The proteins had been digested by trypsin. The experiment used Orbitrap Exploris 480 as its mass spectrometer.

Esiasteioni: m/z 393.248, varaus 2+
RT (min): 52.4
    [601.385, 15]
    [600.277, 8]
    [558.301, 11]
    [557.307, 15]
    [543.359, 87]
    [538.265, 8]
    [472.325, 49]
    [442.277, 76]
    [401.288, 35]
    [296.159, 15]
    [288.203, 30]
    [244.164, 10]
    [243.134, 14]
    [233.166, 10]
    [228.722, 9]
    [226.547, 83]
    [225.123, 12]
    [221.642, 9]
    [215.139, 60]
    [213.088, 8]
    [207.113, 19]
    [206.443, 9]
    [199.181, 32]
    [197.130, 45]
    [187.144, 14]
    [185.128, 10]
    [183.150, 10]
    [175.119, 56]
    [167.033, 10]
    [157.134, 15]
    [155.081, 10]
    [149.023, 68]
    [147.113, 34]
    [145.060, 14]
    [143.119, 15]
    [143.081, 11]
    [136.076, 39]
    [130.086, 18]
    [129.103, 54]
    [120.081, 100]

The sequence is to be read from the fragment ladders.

Converting the precursor at m/z 393.248 (2+) to neutral mass gives 784.481 Da.

The y ladder begins at 19.018 (water plus a proton) and is read from the C-terminus:
y1 175.119: +156.101 = R
y2 288.203: +113.084 = L/I
y3 401.288: +113.085 = L/I
y4 472.325: +71.037 = A
y5 543.359: +71.034 = A
Interval from the last y ion to the full peptide (MH+): 242.13 = tentatively E + L/I, or K + N, order unknown

Partial sequence: [gap 242.13]AALLR. Leu and Ile weigh the same, so both are written L.

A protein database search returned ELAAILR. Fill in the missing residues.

EL weighs 242.127, for the gap of 242.13.
Total: 784.481 Da calculated, 784.481 Da from the precursor.

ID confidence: 98%
Fragment ions: 175.119 is y1+ | 215.139 is a2+ | 225.123 is b2-H2O+ | 243.134 is b2+ | 288.203 is y2+ | 296.159 is b3-H2O+ | 401.288 is y3+ | 472.325 is y4+ | 543.359 is y5+